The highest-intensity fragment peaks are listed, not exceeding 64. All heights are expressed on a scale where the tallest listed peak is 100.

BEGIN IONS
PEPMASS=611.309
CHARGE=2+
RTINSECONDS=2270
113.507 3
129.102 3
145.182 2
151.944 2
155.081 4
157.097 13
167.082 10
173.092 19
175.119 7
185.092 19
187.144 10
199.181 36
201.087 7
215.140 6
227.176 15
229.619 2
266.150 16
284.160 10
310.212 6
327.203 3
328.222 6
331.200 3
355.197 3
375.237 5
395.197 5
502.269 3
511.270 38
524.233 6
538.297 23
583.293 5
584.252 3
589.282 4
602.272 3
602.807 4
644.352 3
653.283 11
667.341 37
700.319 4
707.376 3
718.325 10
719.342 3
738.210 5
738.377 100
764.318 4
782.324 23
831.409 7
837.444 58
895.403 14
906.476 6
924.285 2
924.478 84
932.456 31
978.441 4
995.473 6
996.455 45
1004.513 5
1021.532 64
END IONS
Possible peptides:
#1 AEPSVAEYTVR	99%
Modifications: none
Elemental formula: C53H84N14O19
Matched intensity: 64%
Backbone bonds with an ion: 8 of 10
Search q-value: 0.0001
Measured neutral mass: 1220.603 Da
Order not fixed by the main ion series: A1-E2, T9-V10
Marked peaks: internal PS-CO = 157.097 | internal PS-H2O = 167.082 | a2 = 173.092 | y1 = 175.119 | internal PS = 185.092 | b2 = 201.087 | internal PSV-H2O = 266.150 | internal PSV = 284.160 | internal PSVA = 355.197 | y3 = 375.237 | y9-H2O++ = 502.269 | y9++ = 511.270 | y4 = 538.297 | y5 = 667.341 | y6 = 738.377 | y7 = 837.444 | y8-H2O = 906.476 | y8 = 924.478 | y9-NH3 = 1004.513 | y9 = 1021.532

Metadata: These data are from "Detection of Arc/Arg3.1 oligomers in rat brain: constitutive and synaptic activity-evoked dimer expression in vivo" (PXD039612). The biological material was derived from Rattus norvegicus. Enzymatic digestion was performed using trypsin. Measured on Orbitrap Exploris 480 (HCD).